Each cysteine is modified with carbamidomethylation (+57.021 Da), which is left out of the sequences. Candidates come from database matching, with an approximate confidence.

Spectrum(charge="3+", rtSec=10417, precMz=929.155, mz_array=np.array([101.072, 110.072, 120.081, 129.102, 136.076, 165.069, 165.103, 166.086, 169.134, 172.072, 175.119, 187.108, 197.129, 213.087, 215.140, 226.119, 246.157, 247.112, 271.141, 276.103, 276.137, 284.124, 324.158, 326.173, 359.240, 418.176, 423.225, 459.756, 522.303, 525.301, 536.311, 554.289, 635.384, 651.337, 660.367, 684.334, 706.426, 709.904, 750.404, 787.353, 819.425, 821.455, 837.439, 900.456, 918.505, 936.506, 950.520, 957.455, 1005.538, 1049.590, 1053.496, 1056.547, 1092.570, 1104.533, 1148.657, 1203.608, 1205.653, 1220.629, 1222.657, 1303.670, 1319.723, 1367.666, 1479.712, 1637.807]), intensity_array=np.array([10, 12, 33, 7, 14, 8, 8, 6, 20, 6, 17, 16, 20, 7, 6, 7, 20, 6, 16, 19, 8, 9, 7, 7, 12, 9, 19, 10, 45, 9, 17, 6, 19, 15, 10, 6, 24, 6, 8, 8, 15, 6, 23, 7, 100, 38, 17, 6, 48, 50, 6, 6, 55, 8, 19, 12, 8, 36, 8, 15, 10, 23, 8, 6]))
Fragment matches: 175.119 (y1) | 246.157 (y2) | 359.240 (y3) | 522.303 (y4) | 706.426 (y6) | 821.455 (y7) | 918.505 (y8) | 459.756 (y8^2) | 1005.538 (y9) | 1092.570 (y10) | 1220.629 (y11) | 1367.666 (y12) | 684.334 (y12^2) | 1637.807 (y15) | 197.129 (b2) | 423.225 (b4) | 635.384 (b6) | 750.404 (b7) | 837.439 (b8) | 936.506 (b9) | 1049.590 (b10) | 1148.657 (b11) | 1319.723 (b13) | 1203.608 (y11-17) | 1303.670 (y12-64) | 819.425 (b8-18) | 169.134 (a2) | 172.072 (int GN) | 187.108 (int SV) | 213.087 (int PD) | 247.112 (int VM(ox)) | 271.141 (int VGN) | 276.103 (int M(ox)Q) | 284.124 (int PDA) | 324.158 (int PPE) | 326.173 (int PEV) | 418.176 (int GNVM(ox)) | 536.311 (int PPEVI) | 651.337 (int PPEVID) | 101.072 (Imm-Q) | 136.076 (Imm-Y)
Candidate sequences:
- VPPEVIDSVIVGNVM(ox)QSSPDAIYIAR (confidence 98%)
Modifications: oxidation on M15
Calculated mass: 2784.4368 Da
Share of listed intensity explained: 80%
Bond coverage: 20 of 25
Protein's organism: Gallus gallus
Measured neutral mass: 2784.443 Da
Order not fixed by the main ion series: V1-P2, P3-E4, V5-I6, G12-N13, A21-I22

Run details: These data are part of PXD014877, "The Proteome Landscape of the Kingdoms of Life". Experimental condition: organism: Gallus gallus; fraction: high-pH fraction 7. Protease for the digest: trypsin. Instrument and fragmentation method: Q Exactive, HCD.